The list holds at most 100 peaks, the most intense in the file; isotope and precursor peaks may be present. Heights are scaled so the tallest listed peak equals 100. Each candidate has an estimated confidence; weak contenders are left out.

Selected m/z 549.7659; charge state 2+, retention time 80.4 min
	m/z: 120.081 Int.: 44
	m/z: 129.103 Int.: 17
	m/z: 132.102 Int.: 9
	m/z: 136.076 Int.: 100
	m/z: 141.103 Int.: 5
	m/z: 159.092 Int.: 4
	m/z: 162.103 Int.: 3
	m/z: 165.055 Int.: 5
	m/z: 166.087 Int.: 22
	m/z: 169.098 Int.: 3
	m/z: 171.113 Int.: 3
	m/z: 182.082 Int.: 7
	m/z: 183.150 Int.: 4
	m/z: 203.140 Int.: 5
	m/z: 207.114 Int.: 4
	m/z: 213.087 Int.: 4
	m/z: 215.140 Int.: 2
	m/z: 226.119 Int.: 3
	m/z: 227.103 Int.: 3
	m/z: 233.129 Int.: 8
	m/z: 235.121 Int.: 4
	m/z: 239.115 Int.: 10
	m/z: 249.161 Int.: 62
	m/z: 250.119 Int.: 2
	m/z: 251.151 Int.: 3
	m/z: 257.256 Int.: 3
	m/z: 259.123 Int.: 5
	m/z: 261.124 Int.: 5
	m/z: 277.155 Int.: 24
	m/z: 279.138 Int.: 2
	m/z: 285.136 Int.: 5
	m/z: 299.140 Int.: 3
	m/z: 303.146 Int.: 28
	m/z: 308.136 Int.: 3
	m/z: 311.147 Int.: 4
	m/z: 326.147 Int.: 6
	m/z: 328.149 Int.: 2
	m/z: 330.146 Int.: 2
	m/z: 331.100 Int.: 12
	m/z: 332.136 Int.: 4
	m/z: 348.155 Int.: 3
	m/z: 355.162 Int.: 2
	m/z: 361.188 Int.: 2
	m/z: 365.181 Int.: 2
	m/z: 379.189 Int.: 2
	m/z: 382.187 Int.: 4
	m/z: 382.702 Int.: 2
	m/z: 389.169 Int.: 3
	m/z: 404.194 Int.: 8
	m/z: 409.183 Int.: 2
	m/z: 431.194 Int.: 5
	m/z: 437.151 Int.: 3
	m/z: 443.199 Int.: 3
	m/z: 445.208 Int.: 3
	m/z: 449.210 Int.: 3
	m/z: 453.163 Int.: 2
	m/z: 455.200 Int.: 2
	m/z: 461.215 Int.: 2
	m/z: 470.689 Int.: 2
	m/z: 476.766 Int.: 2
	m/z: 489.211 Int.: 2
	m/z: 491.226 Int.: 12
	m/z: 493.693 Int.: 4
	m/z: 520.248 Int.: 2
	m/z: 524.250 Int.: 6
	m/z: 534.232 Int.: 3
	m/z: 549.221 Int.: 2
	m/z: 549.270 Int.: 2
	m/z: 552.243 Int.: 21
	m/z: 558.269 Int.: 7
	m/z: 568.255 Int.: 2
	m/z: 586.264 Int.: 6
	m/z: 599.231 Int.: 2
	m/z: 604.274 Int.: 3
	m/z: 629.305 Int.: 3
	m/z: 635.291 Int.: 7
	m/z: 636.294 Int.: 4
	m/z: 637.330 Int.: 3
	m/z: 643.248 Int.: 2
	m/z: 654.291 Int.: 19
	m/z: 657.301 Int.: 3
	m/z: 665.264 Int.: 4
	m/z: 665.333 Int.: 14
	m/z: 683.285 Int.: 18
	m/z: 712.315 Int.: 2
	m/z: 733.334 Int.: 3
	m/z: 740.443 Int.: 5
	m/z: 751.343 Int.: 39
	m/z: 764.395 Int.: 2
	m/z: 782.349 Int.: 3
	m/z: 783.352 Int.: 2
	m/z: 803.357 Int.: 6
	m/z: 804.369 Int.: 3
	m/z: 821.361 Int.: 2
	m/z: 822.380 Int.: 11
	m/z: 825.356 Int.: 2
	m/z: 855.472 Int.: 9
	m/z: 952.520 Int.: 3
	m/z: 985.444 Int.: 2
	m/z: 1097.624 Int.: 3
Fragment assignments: y1 +F (166.087); y2 +H (303.146); y3 +T (404.194); y4 +S (491.226); y5 +Y (654.291); y6 +P (751.343); y7 +A (822.380); y8 +Y (985.444); b2 +LY (277.155); y2-H2O (285.136); y6-H2O (733.334); a2 (249.161); internal AP-CO (141.103); internal AP (169.098); internal PY-CO (233.129); internal TH (239.115); internal PY (261.124); internal STH-H2O (308.136); internal STH (326.147); internal PYS-H2O (330.146); internal PYS (348.155); internal YSTH (489.211); internal PYSTH (586.264); imm. F (120.081); imm. Y (136.076)
Matches:
1. LYAPYSTHF (prob. 99%)
Modified residues: none | Chemical formula: C54H71N11O14 | Bond coverage: 8 of 8 | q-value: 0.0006 | From protein: Retinoic acid-induced protein 3 (GPRC5A, Q8NFJ5) | Taxon: Homo sapiens | Observed mass: 1097.517 Da

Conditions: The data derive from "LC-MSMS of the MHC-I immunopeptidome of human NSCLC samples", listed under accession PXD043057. Derived from Homo sapiens. Conditions of this sample: material: lung tumor tissue; clinical group: non-small cell lung carcinoma; extract: MHC class I immunoprecipitation (W6/32), eluted peptides. Digestion enzyme: none used. The experiment used orbitrap as its mass spectrometer.